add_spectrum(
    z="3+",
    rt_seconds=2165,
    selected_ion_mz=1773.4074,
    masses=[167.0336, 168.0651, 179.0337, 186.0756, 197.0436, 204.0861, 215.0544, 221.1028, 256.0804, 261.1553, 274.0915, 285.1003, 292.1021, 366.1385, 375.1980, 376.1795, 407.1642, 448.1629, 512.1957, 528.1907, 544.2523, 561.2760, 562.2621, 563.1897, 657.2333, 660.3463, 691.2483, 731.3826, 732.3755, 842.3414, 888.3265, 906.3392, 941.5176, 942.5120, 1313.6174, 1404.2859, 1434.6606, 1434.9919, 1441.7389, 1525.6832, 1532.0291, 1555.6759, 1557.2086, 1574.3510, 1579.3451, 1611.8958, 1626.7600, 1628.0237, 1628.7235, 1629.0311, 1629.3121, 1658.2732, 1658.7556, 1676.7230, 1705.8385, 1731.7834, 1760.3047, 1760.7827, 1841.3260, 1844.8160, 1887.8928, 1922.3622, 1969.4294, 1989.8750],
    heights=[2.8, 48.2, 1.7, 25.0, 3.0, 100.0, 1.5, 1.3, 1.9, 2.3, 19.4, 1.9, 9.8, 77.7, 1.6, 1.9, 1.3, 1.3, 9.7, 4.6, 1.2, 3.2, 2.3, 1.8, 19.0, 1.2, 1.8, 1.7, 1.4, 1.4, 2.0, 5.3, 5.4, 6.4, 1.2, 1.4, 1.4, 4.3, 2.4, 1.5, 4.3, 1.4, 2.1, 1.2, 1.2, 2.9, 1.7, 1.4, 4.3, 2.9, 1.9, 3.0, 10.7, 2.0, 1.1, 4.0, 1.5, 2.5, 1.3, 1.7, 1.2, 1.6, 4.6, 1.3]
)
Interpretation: none found

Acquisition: The digesting enzyme was trypsin. MS2 fragmentation method: HCD.